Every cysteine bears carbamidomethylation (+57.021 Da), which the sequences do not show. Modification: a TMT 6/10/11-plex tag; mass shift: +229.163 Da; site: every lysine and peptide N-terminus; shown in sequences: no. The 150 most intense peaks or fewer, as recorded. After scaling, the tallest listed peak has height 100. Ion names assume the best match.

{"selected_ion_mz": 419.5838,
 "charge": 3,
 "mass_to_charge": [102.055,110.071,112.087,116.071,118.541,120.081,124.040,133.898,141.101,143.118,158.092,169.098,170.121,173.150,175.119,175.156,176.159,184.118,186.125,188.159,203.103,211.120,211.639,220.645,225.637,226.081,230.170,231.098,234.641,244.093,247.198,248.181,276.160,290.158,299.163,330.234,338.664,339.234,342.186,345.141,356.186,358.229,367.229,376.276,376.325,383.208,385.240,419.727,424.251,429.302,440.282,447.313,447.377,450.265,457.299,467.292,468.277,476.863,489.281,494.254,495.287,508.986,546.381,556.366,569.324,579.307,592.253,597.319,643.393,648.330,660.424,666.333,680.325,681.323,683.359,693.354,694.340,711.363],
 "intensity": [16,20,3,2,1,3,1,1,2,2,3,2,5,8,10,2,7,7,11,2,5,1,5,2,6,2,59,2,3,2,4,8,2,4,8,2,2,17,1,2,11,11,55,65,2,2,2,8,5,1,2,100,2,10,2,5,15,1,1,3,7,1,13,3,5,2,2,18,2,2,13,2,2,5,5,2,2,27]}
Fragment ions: y1 +K = 376.276 | y2 +A = 447.313 | y3 +V = 546.381 | y4 +N = 660.424 | b1 +H = 367.229 | b1++ = 184.118 | b2 +T = 468.277 | b2++ = 234.641 | b3 +E = 597.319 | b3++ = 299.163 | b4 +N = 711.363 | b4++ = 356.186 | y2-H2O = 429.302 | y4-NH3 = 643.393 | b2-H2O = 450.265 | b2-H2O++ = 225.637 | b3-H2O = 579.307 | b3-H2O++ = 290.158 | b4-H2O = 693.354 | b4-NH3 = 694.340 | a1 = 339.234 | a2 = 440.282 | a3 = 569.324 | int. TE-CO = 203.103 | int. EN-H2O = 226.081 | int. TE = 231.098 | int. EN = 244.093 | int. TEN = 345.141 | Imm-E = 102.055 | Imm-H = 110.071 | tag ion = 230.170
First choice: HTENVAK, very high
PTMs: only the fixed ones | Formula: C49[13C]8H95N13[15N]2O16 | Theoretical neutral mass: 1255.7290 Da | Explained intensity: 75% | Backbone bonds with an ion: 6 of 6 | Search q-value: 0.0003 | From protein: Transcriptional repressor CTCF (CTCF, P49711) | Location: 430-436 | Order not shown by the fragments: none

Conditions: In terms of species, the sample is from Homo sapiens. Sample conditions: material: lysate mix of HEK293, K-562, HepG2 cells and placenta; method: kinobeads pull-down, TMT labelled. Protein digestion was performed with trypsin.